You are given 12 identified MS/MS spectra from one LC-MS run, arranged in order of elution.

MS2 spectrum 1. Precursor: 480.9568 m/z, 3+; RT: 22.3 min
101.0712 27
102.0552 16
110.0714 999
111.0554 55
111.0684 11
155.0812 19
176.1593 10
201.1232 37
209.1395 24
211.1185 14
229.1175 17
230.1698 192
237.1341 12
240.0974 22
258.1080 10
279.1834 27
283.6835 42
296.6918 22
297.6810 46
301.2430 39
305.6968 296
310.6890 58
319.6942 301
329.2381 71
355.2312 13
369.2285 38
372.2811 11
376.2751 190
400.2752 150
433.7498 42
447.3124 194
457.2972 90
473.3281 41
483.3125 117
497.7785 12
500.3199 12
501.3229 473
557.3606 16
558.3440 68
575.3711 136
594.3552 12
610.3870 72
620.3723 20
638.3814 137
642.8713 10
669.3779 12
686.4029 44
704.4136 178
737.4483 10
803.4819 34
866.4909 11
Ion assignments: y1 +K[TMT6plex] = 376.2751 | y2 +A = 447.3124 | y3 +Q = 575.3711 | y4 +E = 704.4136 | y5 +V = 803.4819 | b1 +[TMT6plex]-V = 329.2381 | b2 +A = 400.2752 | b3 +T = 501.3229 | b4 +H = 638.3814 | b4++ = 319.6942 | b5 +V = 737.4483 | b5++ = 369.2285 | b6 +E = 866.4909 | b6++ = 433.7498 | b7++ +Q = 497.7785 | y3-H2O = 557.3606 | y3-NH3 = 558.3440 | y4-H2O = 686.4029 | b3-H2O = 483.3125 | b4-H2O = 620.3723 | b4-H2O++ = 310.6890 | a1 = 301.2430 | a2 = 372.2811 | a3 = 473.3281 | a4 = 610.3870 | VE-CO internal = 201.1232 | HV-CO internal = 209.1395 | VE internal = 229.1175 | HV internal = 237.1341 | EQ-H2O internal = 240.0974 | EQ internal = 258.1080 | imm(Q) = 101.0712 | imm(E) = 102.0552 | imm(H) = 110.0714 | intact tag = 230.1698
Sequence: [TMT6plex]-VATHVEQAK[TMT6plex] (99%)
Chemical formula: C58[13C]8H111N15[15N]2O18
Explained intensity: 85%
Residues the ladder does not order: none

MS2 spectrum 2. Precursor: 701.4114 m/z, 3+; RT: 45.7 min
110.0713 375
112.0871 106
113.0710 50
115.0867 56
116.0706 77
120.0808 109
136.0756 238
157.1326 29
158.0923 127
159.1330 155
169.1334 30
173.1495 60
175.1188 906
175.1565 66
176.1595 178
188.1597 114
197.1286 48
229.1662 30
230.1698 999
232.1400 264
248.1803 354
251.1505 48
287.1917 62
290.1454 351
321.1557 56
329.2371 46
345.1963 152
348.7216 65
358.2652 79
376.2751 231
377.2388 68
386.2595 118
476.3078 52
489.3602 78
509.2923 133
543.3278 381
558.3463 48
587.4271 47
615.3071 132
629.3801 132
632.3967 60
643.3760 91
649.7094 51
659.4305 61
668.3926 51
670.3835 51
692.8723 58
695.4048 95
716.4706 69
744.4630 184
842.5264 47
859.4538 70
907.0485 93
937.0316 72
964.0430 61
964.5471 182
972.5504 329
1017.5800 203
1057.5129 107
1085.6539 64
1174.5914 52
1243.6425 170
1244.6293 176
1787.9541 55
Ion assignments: y1 +R = 175.1188 | y2 +D = 290.1454 | y5 +PVE = 615.3071 | y7 +LK[TMT6plex] = 1085.6539 | y7++ = 543.3278 | b1 +[TMT6plex]-K[TMT6plex] = 587.4271 | b2 +E = 716.4706 | b4 +WD = 1017.5800 | b4++ = 509.2923 | b6++ +LK[TMT6plex] = 744.4630 | b8++ +PV = 842.5264 | b9++ +E = 907.0485 | b10++ +D = 964.5471 | y1-NH3 = 158.0923 | precursor-H2O+++ = 695.4048 | imm(R-NH3) = 112.0871 | intact tag = 230.1698
Sequence: [TMT6plex]-K[TMT6plex]EWDLK[TMT6plex]PVEDR (99%)
Chemical formula: C87[13C]12H159N20[15N]3O26
Explained intensity: 45%
Species: Oreochromis niloticus
Residues the ladder does not order: W3-D4, L5-K6, P7-V8

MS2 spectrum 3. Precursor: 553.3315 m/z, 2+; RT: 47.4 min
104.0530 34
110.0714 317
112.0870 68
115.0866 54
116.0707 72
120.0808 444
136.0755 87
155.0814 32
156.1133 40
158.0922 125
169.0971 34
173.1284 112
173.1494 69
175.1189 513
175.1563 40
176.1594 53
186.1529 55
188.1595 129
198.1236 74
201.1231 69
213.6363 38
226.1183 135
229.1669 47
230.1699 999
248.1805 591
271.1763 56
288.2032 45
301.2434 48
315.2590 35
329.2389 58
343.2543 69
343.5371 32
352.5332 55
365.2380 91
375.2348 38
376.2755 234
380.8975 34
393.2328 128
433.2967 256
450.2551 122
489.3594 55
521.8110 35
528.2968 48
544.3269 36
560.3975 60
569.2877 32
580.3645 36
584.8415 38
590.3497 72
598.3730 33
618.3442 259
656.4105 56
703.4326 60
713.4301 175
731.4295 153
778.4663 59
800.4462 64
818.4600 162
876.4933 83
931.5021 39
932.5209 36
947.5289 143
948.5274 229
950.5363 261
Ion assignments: y1 +R = 175.1189 | y2 +I = 288.2032 | y3 +S = 375.2348 | y6 +PAL = 656.4105 | y7 +G = 713.4301 | b1 +[TMT6plex]-Y = 393.2328 | b2 +G = 450.2551 | b4 +PA = 618.3442 | b5 +L = 731.4295 | b6 +S = 818.4600 | y1-NH3 = 158.0922 | y2-NH3 = 271.1763 | b6-H2O = 800.4462 | a1 = 365.2380 | a4 = 590.3497 | a5 = 703.4326 | precursor-H2O++ = 544.3269 | GPA internal = 226.1183 | imm(R-NH3) = 112.0870 | imm(Y) = 136.0755 | intact tag = 230.1699
Sequence: [TMT6plex]-YGPALSIR (99%)
Chemical formula: C48[13C]4H85N12[15N]O13
Explained intensity: 44%
Species: Oreochromis niloticus
Residues the ladder does not order: P3-A4

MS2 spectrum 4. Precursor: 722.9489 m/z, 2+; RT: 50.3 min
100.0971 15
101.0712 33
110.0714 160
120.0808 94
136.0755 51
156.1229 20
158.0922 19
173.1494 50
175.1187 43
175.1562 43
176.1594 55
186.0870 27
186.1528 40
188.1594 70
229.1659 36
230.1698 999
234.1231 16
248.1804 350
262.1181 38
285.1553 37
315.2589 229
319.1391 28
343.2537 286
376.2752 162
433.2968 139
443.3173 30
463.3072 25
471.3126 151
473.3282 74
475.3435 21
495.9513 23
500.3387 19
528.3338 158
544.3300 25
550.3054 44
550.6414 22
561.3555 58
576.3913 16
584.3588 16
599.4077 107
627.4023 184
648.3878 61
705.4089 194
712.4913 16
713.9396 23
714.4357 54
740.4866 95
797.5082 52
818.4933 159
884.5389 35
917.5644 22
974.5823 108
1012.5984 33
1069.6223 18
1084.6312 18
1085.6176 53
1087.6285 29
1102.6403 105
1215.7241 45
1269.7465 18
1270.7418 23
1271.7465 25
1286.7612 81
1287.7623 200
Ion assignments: y1 +K[TMT6plex] = 376.2752 | y2 +G = 433.2968 | y3 +Q = 561.3555 | y4 +S = 648.3878 | y5 +G = 705.4089 | y6 +L = 818.4933 | y7 +V = 917.5644 | y8 +G = 974.5823 | y9 +Q = 1102.6403 | b1 +[TMT6plex]-I = 343.2537 | b2 +Q = 471.3126 | b3 +G = 528.3338 | b4 +V = 627.4023 | b5 +L = 740.4866 | b6 +G = 797.5082 | b7 +S = 884.5389 | b8 +Q = 1012.5984 | b9 +G = 1069.6223 | y3-NH3 = 544.3300 | y9-H2O = 1084.6312 | y9-NH3 = 1085.6176 | a1 = 315.2589 | a2 = 443.3173 | a3 = 500.3387 | a4 = 599.4077 | a5 = 712.4913 | precursor-H2O++ = 713.9396 | precursor-NH3++ = 714.4357 | QG-CO internal = 158.0922 | QG internal = 186.0870 | QGV internal = 285.1553 | imm(Q) = 101.0712 | intact tag = 230.1698
Sequence: [TMT6plex]-IQGVLGSQGK[TMT6plex] (99%)
Chemical formula: C58[13C]8H115N15[15N]2O18
Explained intensity: 68%
Species: Oreochromis niloticus
Residues the ladder does not order: none

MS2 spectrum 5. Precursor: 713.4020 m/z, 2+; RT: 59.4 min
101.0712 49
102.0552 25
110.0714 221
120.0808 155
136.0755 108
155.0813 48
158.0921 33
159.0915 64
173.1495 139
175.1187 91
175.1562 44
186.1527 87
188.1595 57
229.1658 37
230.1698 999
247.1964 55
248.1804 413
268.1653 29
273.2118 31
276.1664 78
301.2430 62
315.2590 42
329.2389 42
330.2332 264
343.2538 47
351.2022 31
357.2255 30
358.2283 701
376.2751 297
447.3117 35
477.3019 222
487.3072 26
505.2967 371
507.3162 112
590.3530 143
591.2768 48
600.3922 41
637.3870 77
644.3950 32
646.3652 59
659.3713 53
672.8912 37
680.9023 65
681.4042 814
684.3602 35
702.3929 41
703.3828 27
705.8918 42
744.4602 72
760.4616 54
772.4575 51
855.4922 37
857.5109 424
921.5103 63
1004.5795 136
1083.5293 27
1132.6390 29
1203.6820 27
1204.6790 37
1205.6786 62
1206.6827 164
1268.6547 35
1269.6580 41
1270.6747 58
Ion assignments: y1 +K[TMT6plex] = 376.2751 | y2 +M = 507.3162 | y6 = 921.5103 | b1 +[TMT6plex]-Q = 358.2283 | b2 +F = 505.2967 | b4 +PG = 659.3713 | b5 +L = 772.4575 | y3-CH4SO = 590.3530 | y5-CH4SO = 760.4616 | y6-CH4SO = 857.5109 | y7-CH4SO = 1004.5795 | b6-CH4SO = 855.4922 | a1 = 330.2332 | a2 = 477.3019 | a5 = 744.4602 | precursor-CH4SO++ = 681.4042 | PGL internal = 268.1653 | imm(Q) = 101.0712 | imm(F) = 120.0808 | intact tag = 230.1698
Sequence: [TMT6plex]-QFPGLM[Oxidation]MK[TMT6plex] (98%)
Chemical formula: C59[13C]8H110N12[15N]2O15S2
Explained intensity: 64%
Species: Oreochromis niloticus
Residues the ladder does not order: P3-G4

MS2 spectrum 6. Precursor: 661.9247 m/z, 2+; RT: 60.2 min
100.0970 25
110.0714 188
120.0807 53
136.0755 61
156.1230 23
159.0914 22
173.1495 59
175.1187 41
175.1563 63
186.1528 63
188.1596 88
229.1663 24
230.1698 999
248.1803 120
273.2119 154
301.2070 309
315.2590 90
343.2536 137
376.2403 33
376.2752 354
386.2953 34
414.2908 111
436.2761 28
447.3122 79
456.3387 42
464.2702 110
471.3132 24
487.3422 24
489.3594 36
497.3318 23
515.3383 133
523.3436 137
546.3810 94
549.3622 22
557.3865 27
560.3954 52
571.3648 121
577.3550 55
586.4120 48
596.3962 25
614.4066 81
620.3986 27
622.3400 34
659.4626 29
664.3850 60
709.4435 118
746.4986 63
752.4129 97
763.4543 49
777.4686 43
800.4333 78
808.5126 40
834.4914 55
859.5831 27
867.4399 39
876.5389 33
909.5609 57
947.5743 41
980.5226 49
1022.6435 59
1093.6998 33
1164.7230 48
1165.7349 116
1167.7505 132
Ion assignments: y1 +K[TMT6plex] = 376.2752 | y2 +A = 447.3122 | y3 +L = 560.3954 | y4 +V = 659.4626 | y5 +S = 746.4986 | y6 +I = 859.5831 | y7 +Y = 1022.6435 | b1 +[TMT6plex]-A = 301.2070 | b2 +Y = 464.2702 | b3 +I = 577.3550 | b4 +S = 664.3850 | b5 +V = 763.4543 | b6 +L = 876.5389 | b7 +A = 947.5743 | a1 = 273.2119 | a2 = 436.2761 | a3 = 549.3622 | imm(Y) = 136.0755 | intact tag = 230.1698
Sequence: [TMT6plex]-AYISVLAK[TMT6plex] (98%)
Chemical formula: C57[13C]8H109N11[15N]2O15
Explained intensity: 47%
Species: Oreochromis niloticus
Residues the ladder does not order: none
Likely interfering peptide: [TMT6plex]-ALTVYGLK[TMT6plex] (2+, m/z 661.93): b2 = 414.2908 | y2 = 489.3594 | b3 = 515.3383 | y3 = 546.3810 | b4 = 614.4066 | y4 = 709.4435 | b5 = 777.4686 | y5 = 808.5126 | b6 = 834.4914 | y6 = 909.5609

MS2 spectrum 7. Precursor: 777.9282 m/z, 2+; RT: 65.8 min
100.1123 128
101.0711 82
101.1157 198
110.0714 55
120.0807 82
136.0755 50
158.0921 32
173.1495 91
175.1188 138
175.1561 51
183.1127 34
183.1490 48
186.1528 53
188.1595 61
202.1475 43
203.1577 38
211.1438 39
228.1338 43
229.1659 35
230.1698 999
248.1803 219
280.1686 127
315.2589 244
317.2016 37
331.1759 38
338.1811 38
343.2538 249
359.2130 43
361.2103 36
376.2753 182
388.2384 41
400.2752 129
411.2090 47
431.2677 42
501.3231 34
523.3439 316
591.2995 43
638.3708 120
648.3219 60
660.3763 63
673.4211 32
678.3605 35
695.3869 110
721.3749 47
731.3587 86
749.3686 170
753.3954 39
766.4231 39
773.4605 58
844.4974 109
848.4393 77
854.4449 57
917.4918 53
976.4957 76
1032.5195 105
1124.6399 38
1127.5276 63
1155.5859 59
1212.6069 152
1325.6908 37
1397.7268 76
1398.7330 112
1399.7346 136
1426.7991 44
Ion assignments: y1 +K[TMT6plex] = 376.2753 | y2 +F = 523.3439 | y3 +D = 638.3708 | y4 +D = 753.3954 | y5 +T = 854.4449 | y8 +PGF = 1155.5859 | y9 +G = 1212.6069 | b1 +[TMT6plex]-I = 343.2538 | b2 +G = 400.2752 | b7 = 917.4918 | b8 +D = 1032.5195 | a1 = 315.2589 | imm(F) = 120.0807 | intact tag = 230.1698
Sequence: [TMT6plex]-IGPGFTDDFK[TMT6plex] (99%)
Chemical formula: C67[13C]8H113N13[15N]2O20
Explained intensity: 45%
Species: Oreochromis niloticus
Residues the ladder does not order: P3-F5
Likely interfering peptide: [TMT6plex]-MTEGTVQVESC[Carbamidomethyl]NAPLFYR (3+, m/z 777.72): y1 = 175.1188 | y2 = 338.1811 | b3 = 591.2995 | b4 = 648.3219 | y5 = 695.3869 | b5 = 749.3686 | y6 = 766.4231 | b6 = 848.4393 | b7 = 976.4957 | y9 = 1127.5276

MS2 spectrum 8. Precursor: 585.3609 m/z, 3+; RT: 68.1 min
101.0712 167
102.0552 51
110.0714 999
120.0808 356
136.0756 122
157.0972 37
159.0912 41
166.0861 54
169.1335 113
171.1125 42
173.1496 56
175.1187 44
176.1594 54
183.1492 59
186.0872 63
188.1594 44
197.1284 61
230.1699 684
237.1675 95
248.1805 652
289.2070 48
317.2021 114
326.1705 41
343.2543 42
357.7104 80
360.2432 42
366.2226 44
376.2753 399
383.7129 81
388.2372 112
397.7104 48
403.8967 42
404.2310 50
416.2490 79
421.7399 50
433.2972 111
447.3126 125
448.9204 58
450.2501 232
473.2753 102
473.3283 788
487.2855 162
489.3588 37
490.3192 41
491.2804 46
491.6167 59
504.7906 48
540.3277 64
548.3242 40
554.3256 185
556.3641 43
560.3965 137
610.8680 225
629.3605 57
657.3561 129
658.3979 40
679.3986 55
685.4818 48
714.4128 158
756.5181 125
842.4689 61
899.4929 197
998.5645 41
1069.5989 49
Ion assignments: y1 +K[TMT6plex] = 376.2753 | y2 +P = 473.3283 | y2++ = 237.1675 | y4 +VL = 685.4818 | y5 +A = 756.5181 | b1 +[TMT6plex]-W = 416.2490 | b2 +A = 487.2855 | b4 +VQ = 714.4128 | b5 +Q = 842.4689 | b6 +G = 899.4929 | b7 +V = 998.5645 | b8 +A = 1069.5989 | imm(Q) = 101.0712 | imm(W) = 159.0912 | intact tag = 230.1699
Sequence: [TMT6plex]-WAVQQGVAVLPK[TMT6plex] (99%)
Chemical formula: C77[13C]8H138N18[15N]2O19
Explained intensity: 36%
Species: Oreochromis niloticus
Residues the ladder does not order: V3-Q4, V9-L10

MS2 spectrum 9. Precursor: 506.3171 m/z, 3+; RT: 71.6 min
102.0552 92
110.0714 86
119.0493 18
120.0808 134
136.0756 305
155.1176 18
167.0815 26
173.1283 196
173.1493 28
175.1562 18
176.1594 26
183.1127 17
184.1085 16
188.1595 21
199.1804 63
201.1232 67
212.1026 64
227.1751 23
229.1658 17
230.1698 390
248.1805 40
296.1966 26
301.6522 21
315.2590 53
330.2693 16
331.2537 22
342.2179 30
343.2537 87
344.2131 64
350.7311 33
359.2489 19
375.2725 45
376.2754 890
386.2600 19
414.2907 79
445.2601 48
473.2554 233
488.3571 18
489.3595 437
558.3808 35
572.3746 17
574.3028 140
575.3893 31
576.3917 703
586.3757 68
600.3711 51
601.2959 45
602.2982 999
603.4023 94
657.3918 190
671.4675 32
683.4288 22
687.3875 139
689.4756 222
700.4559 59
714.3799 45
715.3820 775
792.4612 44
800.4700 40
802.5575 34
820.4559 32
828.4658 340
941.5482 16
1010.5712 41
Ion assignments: y1 +K[TMT6plex] = 376.2754 | y2 +L = 489.3595 | y3 +S = 576.3917 | y4 +L = 689.4756 | y5 +L = 802.5575 | b1 +[TMT6plex]-N = 344.2131 | b2 +E = 473.2554 | b3 +E = 602.2982 | b4 +I = 715.3820 | b5 +L = 828.4658 | b6 +L = 941.5482 | y1-NH3 = 359.2489 | y3-H2O = 558.3808 | y4-H2O = 671.4675 | b7-H2O = 1010.5712 | a2 = 445.2601 | a3 = 574.3028 | a4 = 687.3875 | a5 = 800.4700 | LS-CO internal = 173.1283 | LS-H2O internal = 183.1127 | IL-CO internal = 199.1804 | LS internal = 201.1232 | IL internal = 227.1751 | imm(E) = 102.0552 | intact tag = 230.1698
Sequence: [TMT6plex]-NEEILLSLK[TMT6plex] (99%)
Chemical formula: C63[13C]8H123N13[15N]2O20
Explained intensity: 76%
Species: Oreochromis niloticus
Residues the ladder does not order: none

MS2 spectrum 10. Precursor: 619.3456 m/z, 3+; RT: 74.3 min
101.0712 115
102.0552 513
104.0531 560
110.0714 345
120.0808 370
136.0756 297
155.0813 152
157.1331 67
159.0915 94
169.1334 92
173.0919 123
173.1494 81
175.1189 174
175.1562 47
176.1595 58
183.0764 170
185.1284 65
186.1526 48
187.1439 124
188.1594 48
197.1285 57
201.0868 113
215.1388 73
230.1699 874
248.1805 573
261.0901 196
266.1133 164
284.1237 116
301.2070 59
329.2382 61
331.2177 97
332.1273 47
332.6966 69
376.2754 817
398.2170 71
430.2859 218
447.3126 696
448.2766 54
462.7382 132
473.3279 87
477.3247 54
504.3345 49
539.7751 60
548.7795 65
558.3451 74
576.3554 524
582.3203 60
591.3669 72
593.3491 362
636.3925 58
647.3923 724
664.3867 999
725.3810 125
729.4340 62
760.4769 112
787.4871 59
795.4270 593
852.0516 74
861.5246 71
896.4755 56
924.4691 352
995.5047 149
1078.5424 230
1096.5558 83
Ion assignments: y1 +K[TMT6plex] = 376.2754 | y2 +A = 447.3126 | y3 +E = 576.3554 | y4 +A = 647.3923 | y5 +L = 760.4769 | y6 +T = 861.5246 | b1 +[TMT6plex]-T = 331.2177 | b2 +V = 430.2859 | b3 +Y = 593.3491 | b4 +A = 664.3867 | b5 +M = 795.4270 | b6 +E = 924.4691 | b7 +A = 995.5047 | b8 +T = 1096.5558 | y3-H2O = 558.3451 | b8-H2O = 1078.5424 | a4 = 636.3925 | a6 = 896.4755 | AT-H2O internal = 155.0813 | LA-CO internal = 157.1331 | AT internal = 173.0919 | EA-H2O internal = 183.0764 | LA internal = 185.1284 | TL-CO internal = 187.1439 | TL-H2O internal = 197.1285 | EA internal = 201.0868 | TL internal = 215.1388 | ME internal = 261.0901 | AME internal = 332.1273 | imm(E) = 102.0552 | imm(M) = 104.0531 | imm(Y) = 136.0756 | intact tag = 230.1699
Sequence: [TMT6plex]-TVYAMEATLAEAK[TMT6plex] (99%)
Chemical formula: C77[13C]8H140N16[15N]2O25S
Explained intensity: 73%
Species: Oreochromis niloticus
Residues the ladder does not order: none

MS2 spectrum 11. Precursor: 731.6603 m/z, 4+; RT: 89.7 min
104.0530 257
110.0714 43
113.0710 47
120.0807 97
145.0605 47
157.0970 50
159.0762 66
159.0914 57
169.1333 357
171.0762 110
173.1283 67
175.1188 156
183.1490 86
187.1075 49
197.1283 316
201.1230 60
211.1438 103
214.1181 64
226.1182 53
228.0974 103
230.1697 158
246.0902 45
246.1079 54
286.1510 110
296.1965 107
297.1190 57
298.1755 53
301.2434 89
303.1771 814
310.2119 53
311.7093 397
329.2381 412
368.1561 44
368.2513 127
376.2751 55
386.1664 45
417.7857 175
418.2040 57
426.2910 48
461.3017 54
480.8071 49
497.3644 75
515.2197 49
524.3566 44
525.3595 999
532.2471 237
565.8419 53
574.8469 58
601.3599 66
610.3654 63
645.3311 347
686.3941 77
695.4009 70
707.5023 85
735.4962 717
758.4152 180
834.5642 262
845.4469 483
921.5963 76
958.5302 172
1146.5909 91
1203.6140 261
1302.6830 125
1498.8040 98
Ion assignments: y1 +R = 175.1188 | y2 +Q = 303.1771 | y3 +D = 418.2040 | y4 +N = 532.2471 | y5 +I = 645.3311 | y6 +L = 758.4152 | y7 +S = 845.4469 | y8 +L = 958.5302 | y10 +GM = 1146.5909 | y11 +G = 1203.6140 | y12 +V = 1302.6830 | y14 +PV = 1498.8040 | b1 +[TMT6plex]-V = 329.2381 | b2 +P = 426.2910 | b3 +V = 525.3595 | b5 +PL = 735.4962 | b6 +V = 834.5642 | b7 +S = 921.5963 | y2-NH3 = 286.1510 | y4-NH3 = 515.2197 | a1 = 301.2434 | a3 = 497.3644 | a5 = 707.5023 | SG internal = 145.0605 | VG internal = 157.0970 | GT internal = 159.0762 | PV-CO internal = 169.1333 | LS-CO internal = 173.1283 | PL-CO internal = 183.1490 | VS internal = 187.1075 | PV internal = 197.1283 | LS internal = 201.1230 | PL internal = 211.1438 | VGG internal = 214.1181 | SGT-H2O internal = 228.0974 | GGM internal = 246.0902 | SGT internal = 246.1079 | PVV internal = 296.1965 | TPV internal = 298.1755 | VPL internal = 310.2119 | imm(M) = 104.0530 | intact tag = 230.1697
Sequence: [TMT6plex]-VPVPLVSGTSASTPVVGGMLSLINDQR (99%)
Chemical formula: C125[13C]4H220N33[15N]O40S
Explained intensity: 81%
Species: Oreochromis niloticus
Residues the ladder does not order: P4-L5, G8-T13, P14-V15, G18-M19

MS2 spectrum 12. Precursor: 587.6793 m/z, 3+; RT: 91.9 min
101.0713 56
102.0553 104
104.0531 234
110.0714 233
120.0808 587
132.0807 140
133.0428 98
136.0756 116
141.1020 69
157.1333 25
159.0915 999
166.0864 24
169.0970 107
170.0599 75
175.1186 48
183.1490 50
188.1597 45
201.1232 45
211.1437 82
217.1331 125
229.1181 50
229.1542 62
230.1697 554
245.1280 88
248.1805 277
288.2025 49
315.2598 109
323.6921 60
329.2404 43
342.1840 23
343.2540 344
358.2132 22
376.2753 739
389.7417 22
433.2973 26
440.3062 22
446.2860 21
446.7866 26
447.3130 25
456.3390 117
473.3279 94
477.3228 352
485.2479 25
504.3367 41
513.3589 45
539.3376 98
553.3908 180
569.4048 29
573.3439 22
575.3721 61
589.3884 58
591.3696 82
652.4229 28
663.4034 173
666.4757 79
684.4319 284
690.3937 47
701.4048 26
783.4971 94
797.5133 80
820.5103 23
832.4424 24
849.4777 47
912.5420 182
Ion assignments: y1 +K[TMT6plex] = 376.2753 | y2 +T = 477.3228 | y3 +W = 663.4034 | y4 +W = 849.4777 | b1 +[TMT6plex]-L = 343.2540 | b2 +P = 440.3062 | b3 +L = 553.3908 | b4 +M = 684.4319 | b5 +V = 783.4971 | b6 +E = 912.5420 | y3-NH3++ = 323.6921 | a1 = 315.2598 | PL-CO internal = 183.1490 | VE-CO internal = 201.1232 | PL internal = 211.1437 | VE internal = 229.1181 | PLM internal = 342.1840 | imm(E) = 102.0553 | imm(M) = 104.0531 | imm(W) = 159.0915 | intact tag = 230.1697
Sequence: [TMT6plex]-LPLMVEWWTK[TMT6plex] (99%)
Chemical formula: C80[13C]8H135N15[15N]2O18S
Explained intensity: 58%
Species: Oreochromis niloticus
Residues the ladder does not order: none

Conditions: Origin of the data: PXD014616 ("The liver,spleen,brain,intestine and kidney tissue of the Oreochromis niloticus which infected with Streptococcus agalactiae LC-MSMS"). Biological source: Oreochromis niloticus niloticus. Experimental condition: fraction: 10. Enzyme used for proteolysis: trypsin. Mass spectrometer Q Exactive, fragmentation HCD.